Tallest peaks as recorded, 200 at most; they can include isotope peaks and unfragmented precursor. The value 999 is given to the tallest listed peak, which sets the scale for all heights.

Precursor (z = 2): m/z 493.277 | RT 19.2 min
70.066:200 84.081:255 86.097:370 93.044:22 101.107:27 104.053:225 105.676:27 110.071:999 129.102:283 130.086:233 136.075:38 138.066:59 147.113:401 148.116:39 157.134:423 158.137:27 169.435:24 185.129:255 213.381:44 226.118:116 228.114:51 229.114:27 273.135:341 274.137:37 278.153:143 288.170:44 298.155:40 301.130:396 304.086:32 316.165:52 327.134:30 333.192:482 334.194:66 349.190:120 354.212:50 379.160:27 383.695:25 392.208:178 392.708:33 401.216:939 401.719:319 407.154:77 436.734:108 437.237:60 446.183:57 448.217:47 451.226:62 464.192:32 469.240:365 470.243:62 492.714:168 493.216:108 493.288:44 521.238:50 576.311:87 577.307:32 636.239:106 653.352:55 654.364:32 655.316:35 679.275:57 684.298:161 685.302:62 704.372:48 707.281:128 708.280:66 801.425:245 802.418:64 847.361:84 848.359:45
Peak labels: imm P (70.066), imm K-NH3 (84.081), imm L/I (86.097), imm K (101.107), y1-H2O (129.102), y1-NH3 (130.086), y1 (147.113), y1+i (148.116), a2 (157.134), a2+i (158.137), b2 (185.129), internal-PQ (226.118), y2-NH3 (316.165), y2 (333.192), y2+i (334.194), internal-PQK (354.212), y6-H2O(2+) (392.208), y6-H2O(2+)+i (392.708), y6(2+) (401.216), y6(2+)+i (401.719), y7(2+) (436.734), y7(2+)+i (437.237), y3 (448.217), internal-PQKD (469.240), internal-PQKD+i (470.243), y4 (576.311), internal-PQKDW (655.316), y5 (704.372), y6 (801.425)
Sequence: LAPQKDWK, high, 99%
Formula: C46H72N12O12; Bond coverage: 7 of 7; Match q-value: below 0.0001; Order not fixed by the main ion series: none
Apparently also in the isolation window: HYYGDAMK (2+, m/z 492.72): y2 (278.153), b2 (301.130), y3 (349.190), b3 (464.192), y5 (521.238), b5 (636.239), y6 (684.298), b6 (707.281), y7 (847.361)

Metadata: Origin (species): Maribacter sp. MAR_2009_72. Recorded for this sample: strain: MAR_2009_72 (DSM 29384); material: cells; medium: HaHa_100V with 0.3 g/L casamino acids; treatment: galactose; dose: 2 g/L; time: harvest at OD600 0.25. Digestion of the proteins employed trypsin. Instrument used: Q Exactive HF. Fragmentation used: HCD.